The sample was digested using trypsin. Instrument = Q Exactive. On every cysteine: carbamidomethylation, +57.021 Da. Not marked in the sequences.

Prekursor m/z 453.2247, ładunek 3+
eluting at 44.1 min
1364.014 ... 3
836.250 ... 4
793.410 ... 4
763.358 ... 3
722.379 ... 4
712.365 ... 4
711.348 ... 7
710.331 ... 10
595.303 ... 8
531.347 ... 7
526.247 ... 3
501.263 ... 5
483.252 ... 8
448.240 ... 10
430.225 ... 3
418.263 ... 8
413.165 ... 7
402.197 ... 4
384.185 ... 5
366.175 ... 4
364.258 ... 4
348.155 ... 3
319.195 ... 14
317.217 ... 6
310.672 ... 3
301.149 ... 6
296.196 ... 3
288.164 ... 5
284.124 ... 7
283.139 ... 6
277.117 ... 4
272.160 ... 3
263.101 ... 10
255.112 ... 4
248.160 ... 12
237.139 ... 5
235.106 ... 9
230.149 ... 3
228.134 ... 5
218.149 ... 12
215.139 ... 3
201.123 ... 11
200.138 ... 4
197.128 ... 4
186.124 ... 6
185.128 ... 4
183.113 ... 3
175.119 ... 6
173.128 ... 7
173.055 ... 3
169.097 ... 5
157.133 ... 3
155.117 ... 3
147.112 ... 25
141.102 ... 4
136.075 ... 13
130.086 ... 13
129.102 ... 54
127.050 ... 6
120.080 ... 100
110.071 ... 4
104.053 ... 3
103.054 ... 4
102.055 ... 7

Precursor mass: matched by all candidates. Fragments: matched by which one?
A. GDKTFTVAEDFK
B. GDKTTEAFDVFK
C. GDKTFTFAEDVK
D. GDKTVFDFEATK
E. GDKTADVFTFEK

GDKTVFDFEATK (D). Compare the matched b and y ions: 4 for A, 5 for B, 4 for C, 11 for D and 4 for E.

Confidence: very strong, 99%
Peak annotations: 120.080 = imm F; 129.102 = y(1)-H2O; 147.112 = y(1); 319.195 = y(3); 130.086 = y(1)-NH3; 248.160 = y(2); 201.123 = internal-TV; 710.331 = y(6); 263.101 = internal-FD; 448.240 = y(4); 235.106 = internal-FD-CO; 483.252 = b(5)-H2O; 595.303 = y(5); 284.124 = b(3)-NH3; 102.055 = imm E; 173.128 = internal-TV-CO; 283.139 = b(3)-H2O; 301.149 = b(3); 501.263 = b(5); 384.185 = b(4)-H2O; 402.197 = b(4); 277.117 = internal-FE; 230.149 = y(2)-H2O; 430.225 = y(4)-H2O; 173.055 = b(2); 763.358 = b(7); 348.155 = internal-FEA; 183.113 = internal-TV-H2O